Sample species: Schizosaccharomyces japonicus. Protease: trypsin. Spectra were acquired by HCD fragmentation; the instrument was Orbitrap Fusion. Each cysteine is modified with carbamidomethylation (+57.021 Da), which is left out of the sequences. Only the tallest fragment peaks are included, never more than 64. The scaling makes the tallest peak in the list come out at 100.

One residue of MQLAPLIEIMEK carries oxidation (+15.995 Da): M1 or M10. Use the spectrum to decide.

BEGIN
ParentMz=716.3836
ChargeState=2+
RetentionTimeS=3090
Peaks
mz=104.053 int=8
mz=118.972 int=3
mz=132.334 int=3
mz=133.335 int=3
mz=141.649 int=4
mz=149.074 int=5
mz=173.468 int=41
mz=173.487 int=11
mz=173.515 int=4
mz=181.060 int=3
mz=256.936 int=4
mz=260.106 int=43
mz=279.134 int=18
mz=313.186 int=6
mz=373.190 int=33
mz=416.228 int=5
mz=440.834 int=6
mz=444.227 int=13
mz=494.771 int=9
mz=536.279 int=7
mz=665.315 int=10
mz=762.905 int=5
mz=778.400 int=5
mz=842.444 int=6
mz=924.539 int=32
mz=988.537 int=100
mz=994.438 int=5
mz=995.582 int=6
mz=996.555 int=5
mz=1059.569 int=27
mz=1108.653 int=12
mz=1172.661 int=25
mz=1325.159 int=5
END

b2 at 260.106, y8 at 988.537 and y9 at 1059.569: consistent with M10, not with M1. M10 is the modified position, so the peptide reads MQLAPLIEIM[+15.9949]EK.

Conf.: high
Fragment ions:
* 104.053 = M immonium
* 260.106 = b2
* 313.186 = internal QLA
* 373.190 = b3
* 444.227 = b4
* 494.771 = y8^2
* 536.279 = y4
* 665.315 = y5
* 778.400 = y6
* 924.539 = y8-CH4SO
* 988.537 = y8
* 995.582 = y9-CH4SO
* 1059.569 = y9
* 1108.653 = y10-CH4SO
* 1172.661 = y10